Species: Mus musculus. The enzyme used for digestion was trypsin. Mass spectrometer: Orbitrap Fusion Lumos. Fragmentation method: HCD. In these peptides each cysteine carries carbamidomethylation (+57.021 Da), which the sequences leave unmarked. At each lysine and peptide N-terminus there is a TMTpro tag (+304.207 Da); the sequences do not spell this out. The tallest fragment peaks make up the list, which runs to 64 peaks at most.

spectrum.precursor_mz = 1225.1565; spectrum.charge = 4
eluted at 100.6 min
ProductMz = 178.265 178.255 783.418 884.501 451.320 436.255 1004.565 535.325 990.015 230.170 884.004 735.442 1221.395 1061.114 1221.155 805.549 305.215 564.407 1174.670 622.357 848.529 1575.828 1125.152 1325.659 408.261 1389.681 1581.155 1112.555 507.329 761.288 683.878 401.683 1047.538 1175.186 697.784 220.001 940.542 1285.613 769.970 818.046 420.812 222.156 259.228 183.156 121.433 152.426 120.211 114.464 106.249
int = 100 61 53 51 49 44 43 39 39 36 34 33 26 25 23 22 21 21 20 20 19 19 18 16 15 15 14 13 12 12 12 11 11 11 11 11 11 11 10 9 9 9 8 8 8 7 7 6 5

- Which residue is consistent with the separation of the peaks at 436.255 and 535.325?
  Between the peaks lies a gap of 99.070, matching valine (V), for which the residue mass is 99.068.

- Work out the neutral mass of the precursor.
  Neutral mass: 4896.597 Da; formula: (m/z − 1.00728) × 4.

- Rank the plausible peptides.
  MVSLLQEKNDLQLQVQAEQDNLADAEERCDQLIK (prob. 99%)

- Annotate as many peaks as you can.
  305.215  whole tag
408.261  a1
436.255  b1
451.320  y1
507.329  a2
535.325  b2
564.407  y2
622.357  b3
735.442  b4
783.418  y10^2
805.549  y4
848.529  b5
884.004  b10^2
884.501  b10^2 13C
940.542  b11^2
990.015  y14^2
1004.565  b12^2
1047.538  y15^2
1061.114  b13^2
1125.152  b14^2
1174.670  b15^2

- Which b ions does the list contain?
  b1, b2, b3, b4, b5, b10, b11, b12, b13, b14 and b15.

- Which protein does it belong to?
  Myosin-7 (Myh7, Q91Z83), residues 877 to 910.

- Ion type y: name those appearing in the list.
  y1, y2, y4, y10, y14 and y15.